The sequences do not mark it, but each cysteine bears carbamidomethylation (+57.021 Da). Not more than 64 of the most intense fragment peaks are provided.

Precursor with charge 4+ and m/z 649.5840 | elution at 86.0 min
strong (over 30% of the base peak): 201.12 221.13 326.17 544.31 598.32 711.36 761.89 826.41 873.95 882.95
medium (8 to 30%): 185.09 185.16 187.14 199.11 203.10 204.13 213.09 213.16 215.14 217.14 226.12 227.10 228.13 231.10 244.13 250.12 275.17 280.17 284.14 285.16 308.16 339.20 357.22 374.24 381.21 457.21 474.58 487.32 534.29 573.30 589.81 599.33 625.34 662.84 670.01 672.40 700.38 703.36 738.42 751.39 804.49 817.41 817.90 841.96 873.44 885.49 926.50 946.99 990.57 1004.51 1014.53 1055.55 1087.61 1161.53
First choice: ETLMLDKLETPEQSIMEIYRR
P(correct): 0.99
Runners-up: -
Mods: none
Molecular formula: C112H187N29O37S2
Calculated monoisotopic mass: 2594.3084 Da
Backbone bonds with an ion: 11 of 20
Protein's organism: Myxococcus xanthus
Order not shown by the fragments: E1-T2, M4-L5, S14-R21
Fragment assignments: int. TL-CO (187.14) | int. TP (199.11) | a2 (203.10) | b2-H2O (213.09) | int. TL (215.14) | int. PE (227.10) | b2 (231.10) | int. DK (244.13) | b3-H2O (326.17) | int. LDK (357.22) | b4-H2O (457.21) | y11³⁺ (474.58) | y8²⁺ (534.29) | y9-NH3²⁺ (589.81) | y9²⁺ (598.32) | y10²⁺ (662.84) | y16³⁺ (670.01) | y11²⁺ (711.36) | y18³⁺ (751.39) | y12²⁺ (761.89) | y13-H2O²⁺ (817.41) | y13-NH3²⁺ (817.90) | y13²⁺ (826.41) | y14-H2O²⁺ (873.95) | y14²⁺ (882.95) | b8-H2O (926.50) | y15²⁺ (946.99) | y16²⁺ (1004.51) | b9-H2O (1055.55)
Probably co-isolated: TVGM[Oxidation]VHEYDLLNALVAGK/3 at m/z 649.34, with b2 (201.12) | y2 (204.13) | y3 (275.17) | y4 (374.24) | y5 (487.32) | y7 (672.40) | b10 (1161.53)

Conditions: Taxon: Myxococcus xanthus DK 1622. Recorded for this sample: strain: DK1622 derivative. Proteolytic enzyme: trypsin. Which instrument? Q Exactive.